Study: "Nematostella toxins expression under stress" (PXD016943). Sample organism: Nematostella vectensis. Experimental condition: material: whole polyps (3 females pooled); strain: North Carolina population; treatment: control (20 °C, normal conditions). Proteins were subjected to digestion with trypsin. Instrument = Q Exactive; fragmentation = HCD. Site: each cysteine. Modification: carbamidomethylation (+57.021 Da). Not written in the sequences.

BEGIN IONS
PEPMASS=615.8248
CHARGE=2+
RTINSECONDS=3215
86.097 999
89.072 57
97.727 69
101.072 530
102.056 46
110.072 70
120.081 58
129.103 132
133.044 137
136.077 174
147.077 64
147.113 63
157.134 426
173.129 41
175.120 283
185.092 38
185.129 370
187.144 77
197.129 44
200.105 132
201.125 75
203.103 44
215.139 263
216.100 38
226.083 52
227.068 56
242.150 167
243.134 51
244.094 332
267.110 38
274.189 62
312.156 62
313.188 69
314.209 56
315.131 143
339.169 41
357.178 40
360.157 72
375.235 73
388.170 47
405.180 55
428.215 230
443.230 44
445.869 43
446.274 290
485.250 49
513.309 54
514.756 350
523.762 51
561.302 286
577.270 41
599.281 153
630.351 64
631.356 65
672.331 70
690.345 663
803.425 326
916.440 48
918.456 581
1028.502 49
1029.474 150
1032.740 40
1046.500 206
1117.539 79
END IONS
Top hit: LAQDIEDATVR (very high, 99%)
Monoisotopic mass: 1229.6252 Da
Mass error: +8.0 ppm
Protein match: Catenin alpha (NEMVEDRAFT_v1g82641, A7RIF5)
Protein positions: 46-56
Neutral mass: 1229.635 Da
What each peak is: L/I immonium 86.097, Q immonium 101.072, E immonium 102.056, a2 157.134, int. TV-28 173.129, y1 175.120, b2 185.129, int. AQ 200.105, int. TV 201.125, int. IE-28 215.139, int. QD-28 216.100, int. IE 243.134, int. QD 244.094, y2 274.189, b3 313.188, int. AQD 315.131, int. QDI 357.178, y3 375.235, b4 428.215, y4 446.274, y9-18^2 514.756, y9^2 523.762, y5 561.302, y6-18 672.331, y6 690.345, y7 803.425, y8 918.456, y9-18 1028.502